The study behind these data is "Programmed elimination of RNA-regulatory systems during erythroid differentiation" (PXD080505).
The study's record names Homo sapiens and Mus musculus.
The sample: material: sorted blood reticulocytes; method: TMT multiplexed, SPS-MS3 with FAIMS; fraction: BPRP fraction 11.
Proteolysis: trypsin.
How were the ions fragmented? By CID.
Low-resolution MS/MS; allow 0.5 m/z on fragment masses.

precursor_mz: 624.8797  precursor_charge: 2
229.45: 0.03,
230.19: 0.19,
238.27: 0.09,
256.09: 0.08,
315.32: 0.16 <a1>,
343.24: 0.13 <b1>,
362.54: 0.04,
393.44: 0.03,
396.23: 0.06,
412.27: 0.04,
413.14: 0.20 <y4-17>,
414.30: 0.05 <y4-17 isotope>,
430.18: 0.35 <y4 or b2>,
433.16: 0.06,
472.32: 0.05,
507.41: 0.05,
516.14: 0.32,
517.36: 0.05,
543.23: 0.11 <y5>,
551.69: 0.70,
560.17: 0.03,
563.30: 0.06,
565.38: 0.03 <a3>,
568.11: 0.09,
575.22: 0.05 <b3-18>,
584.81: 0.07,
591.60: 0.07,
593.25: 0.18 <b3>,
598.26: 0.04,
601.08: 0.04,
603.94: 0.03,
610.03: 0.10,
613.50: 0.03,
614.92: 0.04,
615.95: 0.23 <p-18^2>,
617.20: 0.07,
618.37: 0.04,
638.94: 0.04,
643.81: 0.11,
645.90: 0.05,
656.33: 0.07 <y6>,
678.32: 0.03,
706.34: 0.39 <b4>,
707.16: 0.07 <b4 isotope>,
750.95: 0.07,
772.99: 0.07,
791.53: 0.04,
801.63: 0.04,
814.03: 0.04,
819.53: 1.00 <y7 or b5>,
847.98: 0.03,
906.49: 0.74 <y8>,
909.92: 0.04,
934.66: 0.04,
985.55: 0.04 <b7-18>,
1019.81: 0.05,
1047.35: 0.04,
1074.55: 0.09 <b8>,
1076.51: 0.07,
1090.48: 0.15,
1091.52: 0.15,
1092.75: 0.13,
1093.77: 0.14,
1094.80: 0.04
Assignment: [+229.1629]-LSYLLPSAR (confident, 99%)
PTMs: a TMT 6/10/11-plex tag on the N-terminus; Theoretical neutral mass: 1247.7441 Da; Explained intensity: 50%; Backbone bonds with an ion: 4 of 8; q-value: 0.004; Precursor neutral mass: 1247.745 Da